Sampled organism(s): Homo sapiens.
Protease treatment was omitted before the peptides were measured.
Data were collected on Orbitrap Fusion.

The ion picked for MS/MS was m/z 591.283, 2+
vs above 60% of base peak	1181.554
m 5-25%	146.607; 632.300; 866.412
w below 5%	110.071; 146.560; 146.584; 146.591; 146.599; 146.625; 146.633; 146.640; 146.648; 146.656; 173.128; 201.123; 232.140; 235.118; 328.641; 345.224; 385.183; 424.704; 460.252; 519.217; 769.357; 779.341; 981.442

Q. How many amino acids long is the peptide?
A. A total of 11 residues.

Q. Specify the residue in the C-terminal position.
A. L/I, leucine or isoleucine.

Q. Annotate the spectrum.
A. 345.22 [y3] | 460.25 [y4] | 632.30 [y6] | 769.36 [y7] | 385.18 [y7^2+] | 866.41 [y8] | 981.44 [y9] | 201.12 [b2] | 424.70 [y8-H2O^2+] | 173.13 [a2] | 1181.55 [precursor] | 110.07 [H immonium]

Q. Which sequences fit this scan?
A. SLDPHGDDGRL (99%)

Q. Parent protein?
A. Mediator of RNA polymerase II transcription subunit 26 (MED26, O95402), residues 581 to 591.